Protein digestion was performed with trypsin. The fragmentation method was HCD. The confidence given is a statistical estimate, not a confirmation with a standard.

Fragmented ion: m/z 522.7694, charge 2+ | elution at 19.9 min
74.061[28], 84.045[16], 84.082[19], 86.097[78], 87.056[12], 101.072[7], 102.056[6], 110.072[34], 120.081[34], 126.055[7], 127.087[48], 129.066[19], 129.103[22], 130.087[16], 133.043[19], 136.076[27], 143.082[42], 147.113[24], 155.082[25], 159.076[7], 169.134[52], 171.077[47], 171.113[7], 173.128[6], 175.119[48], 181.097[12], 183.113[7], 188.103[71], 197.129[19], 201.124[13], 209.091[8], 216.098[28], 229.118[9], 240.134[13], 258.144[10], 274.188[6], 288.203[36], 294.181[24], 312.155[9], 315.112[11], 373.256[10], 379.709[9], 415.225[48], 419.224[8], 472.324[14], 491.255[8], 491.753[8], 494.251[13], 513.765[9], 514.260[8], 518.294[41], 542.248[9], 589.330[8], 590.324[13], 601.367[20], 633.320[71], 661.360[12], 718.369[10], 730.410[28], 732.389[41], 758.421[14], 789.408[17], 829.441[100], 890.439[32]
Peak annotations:
ion	m/z
y1 +R	175.12
y2 +I	288.20
y4 +TE	518.29
y5 +D	633.32
y6 +V	732.39
y7 +P	829.44
y7²⁺	415.23
b2 +NT	216.10
a1	87.06
a2	188.10
p-H2O²⁺	513.77
p-NH3²⁺	514.26
internal-PVD	312.16
internal-PVDTE	542.25
T immonium	74.06
E-H2O immonium	84.05
L/I immonium	86.10
E immonium	102.06
Putative IDs:
1. NTPVDTEIR, probability 99%
Modified residues: none
Chemical formula: C43H73N13O17
Monoisotopic mass: 1043.5247 Da
Error: -0.5 ppm
Explained intensity: 45%
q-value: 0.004
Neutral mass: 1043.524 Da